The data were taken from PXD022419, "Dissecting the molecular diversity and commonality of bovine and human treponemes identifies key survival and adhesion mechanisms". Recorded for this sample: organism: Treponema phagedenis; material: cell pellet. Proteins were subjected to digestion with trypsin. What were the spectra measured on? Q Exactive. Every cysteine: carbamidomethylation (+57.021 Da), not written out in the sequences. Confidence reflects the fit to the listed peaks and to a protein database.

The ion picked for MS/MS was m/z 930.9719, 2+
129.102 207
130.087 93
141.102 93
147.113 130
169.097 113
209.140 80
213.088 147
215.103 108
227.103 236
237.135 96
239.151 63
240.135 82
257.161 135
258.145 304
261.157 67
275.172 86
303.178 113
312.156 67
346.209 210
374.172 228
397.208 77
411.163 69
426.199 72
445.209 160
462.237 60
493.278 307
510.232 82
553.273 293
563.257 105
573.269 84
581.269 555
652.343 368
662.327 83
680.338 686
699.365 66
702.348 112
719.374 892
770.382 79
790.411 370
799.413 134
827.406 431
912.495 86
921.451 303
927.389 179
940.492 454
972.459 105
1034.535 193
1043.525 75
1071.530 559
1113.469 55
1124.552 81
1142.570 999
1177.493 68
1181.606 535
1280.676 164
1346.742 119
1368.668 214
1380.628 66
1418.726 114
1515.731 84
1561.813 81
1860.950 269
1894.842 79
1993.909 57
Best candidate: GLSGEHVFLMAPEFAQK
Confidence in the match: 0.99
Alternatives: none found
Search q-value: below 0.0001; Source protein: Flagellar motor switch protein FliN (fliN, A0A0B7H0B5); Residues: 98-114; Precursor neutral mass: 1859.929 Da; Order taken from the database: G1-S3, G4-H6, P12-E13
Ion assignments:
- 129.10: y(1)-H2O
- 130.09: y(1)-NH3
- 141.10: int AP-CO
- 147.11: y(1)
- 169.10: int AP
- 209.14: int HV-CO
- 227.10: int PE
- 237.14: int HV
- 240.14: b(3)-H2O
- 257.16: y(2)-H2O
- 258.15: b(3)
- 275.17: y(2)
- 346.21: y(3)
- 374.17: int PEF
- 411.16: int SGEH
- 426.20: b(5)-H2O
- 445.21: int APEF
- 493.28: y(4)
- 553.27: a(6)
- 563.26: b(6)-H2O
- 573.27: int PEFAQ
- 581.27: b(6)
- 652.34: a(7)
- 662.33: b(7)-H2O
- 680.34: b(7)
- 702.35: y(6)-NH3
- 719.37: y(6)
- 790.41: y(7)
- 799.41: a(8)
- 827.41: b(8)
- 912.50: a(9)
- 921.45: y(8)
- 940.49: b(9)
- 1034.54: y(9)
- 1071.53: b(10)
- 1124.55: b(11)-H2O
- 1142.57: b(11)
- 1181.61: y(10)
- 1280.68: y(11)
- 1368.67: b(13)
- 1515.73: b(14)